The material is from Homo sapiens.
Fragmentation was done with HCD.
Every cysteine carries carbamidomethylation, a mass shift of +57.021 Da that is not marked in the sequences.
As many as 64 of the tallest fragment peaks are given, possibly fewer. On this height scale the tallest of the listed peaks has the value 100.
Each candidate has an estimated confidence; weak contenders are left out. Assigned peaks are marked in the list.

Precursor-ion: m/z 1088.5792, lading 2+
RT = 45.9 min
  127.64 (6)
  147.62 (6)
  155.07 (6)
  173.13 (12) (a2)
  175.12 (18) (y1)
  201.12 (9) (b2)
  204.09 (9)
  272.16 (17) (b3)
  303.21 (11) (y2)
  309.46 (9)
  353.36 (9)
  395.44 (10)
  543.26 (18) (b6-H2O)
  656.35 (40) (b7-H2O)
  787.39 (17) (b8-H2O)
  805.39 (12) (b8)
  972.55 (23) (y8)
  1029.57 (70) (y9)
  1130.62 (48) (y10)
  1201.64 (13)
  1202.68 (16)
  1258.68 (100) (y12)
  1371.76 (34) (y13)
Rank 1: SLAMTGLMLGATGPTETQIKR
Probability correct: 99%
Close rivals: none
PTMs: none | Elemental formula: C92H162N26O30S2 | Theoretical neutral mass: 2175.1392 Da | Bonds covered: 9 of 20 | Protein: Protein Z-dependent protease inhibitor (SERPINA10, Q9UK55) | Position in protein: 106-126 | Organism: Homo sapiens | Observed mass: 2175.144 Da